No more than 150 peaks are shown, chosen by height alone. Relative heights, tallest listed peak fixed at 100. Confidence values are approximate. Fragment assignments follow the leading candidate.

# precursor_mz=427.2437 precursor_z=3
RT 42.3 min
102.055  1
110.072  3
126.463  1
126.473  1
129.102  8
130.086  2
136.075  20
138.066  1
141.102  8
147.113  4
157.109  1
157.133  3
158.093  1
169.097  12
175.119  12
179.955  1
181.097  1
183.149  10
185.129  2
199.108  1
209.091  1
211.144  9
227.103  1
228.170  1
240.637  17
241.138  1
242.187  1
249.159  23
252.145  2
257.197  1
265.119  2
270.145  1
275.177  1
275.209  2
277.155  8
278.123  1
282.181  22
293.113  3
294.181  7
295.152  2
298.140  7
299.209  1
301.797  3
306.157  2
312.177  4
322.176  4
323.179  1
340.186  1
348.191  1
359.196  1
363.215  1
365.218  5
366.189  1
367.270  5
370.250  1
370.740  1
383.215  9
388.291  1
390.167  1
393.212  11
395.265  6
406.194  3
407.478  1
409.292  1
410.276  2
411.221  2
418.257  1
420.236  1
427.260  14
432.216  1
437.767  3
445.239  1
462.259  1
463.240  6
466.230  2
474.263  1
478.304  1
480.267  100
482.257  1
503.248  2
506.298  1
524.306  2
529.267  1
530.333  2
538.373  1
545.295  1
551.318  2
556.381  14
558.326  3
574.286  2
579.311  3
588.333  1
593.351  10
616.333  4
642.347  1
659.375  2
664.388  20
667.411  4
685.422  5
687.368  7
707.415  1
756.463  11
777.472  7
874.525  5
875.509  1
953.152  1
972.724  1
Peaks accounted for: 102.06 [immonium E]; 110.07 [immonium H]; 136.08 [immonium Y]; 141.10 [PA-CO internal]; 157.11 [y1-H2O]; 157.13 [LA-CO internal]; 158.09 [y1-NH3]; 169.10 [PA internal]; 175.12 [y1]; 183.15 [PL-CO internal]; 185.13 [LA internal]; 199.11 [EP-CO internal]; 209.09 [EP-H2O internal]; 211.14 [PL internal]; 227.10 [EP internal]; 240.64 [y4^2]; 241.14 [y4^2 iso1]; 249.16 [a2]; 265.12 [YE-CO internal]; 277.16 [b2]; 282.18 [PLA internal]; 293.11 [YE internal]; 295.15 [y2-NH3]; 306.16 [PAH internal]; 312.18 [y2]; 322.18 [EPL-H2O internal]; 323.18 [EPL-H2O internal iso1]; 340.19 [EPL internal]; 366.19 [y3-NH3]; 383.22 [y3]; 390.17 [YEP internal]; 395.27 [PLAI internal]; 406.19 [b3]; 411.22 [EPLA internal]; 437.77 [y8^2]; 462.26 [y4-H2O]; 463.24 [y4-NH3]; 480.27 [y4]; 503.25 [b4]; 593.35 [y5]; 616.33 [b5]; 659.38 [a6]; 664.39 [y6]; 687.37 [b6]; 777.47 [y7]; 874.53 [y8]
Proposed peptide: LYEPLAIPAHR, very strong, 99%
Modifications: none; Elemental formula: C60H94N16O15; Theoretical neutral mass: 1278.7085 Da; Error: +0.6 ppm; Explained intensity: 71%; Backbone bonds with an ion: 9 of 10; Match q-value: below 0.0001; Protein match: Uncharacterized protein (SMACR_03292, A0A8S8ZXW7); Order not shown by the fragments: L1-Y2

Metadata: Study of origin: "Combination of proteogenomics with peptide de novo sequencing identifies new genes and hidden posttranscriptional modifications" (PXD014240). Biological source: Sordaria macrospora. Experimental condition: strain: R19027 (wild type); genotype: wild type; genome: PRJNA391581; material: mycelium; time: 7 days; medium: BMM liquid medium; method: trypsin digestion, pH 8. Cleaved with trypsin.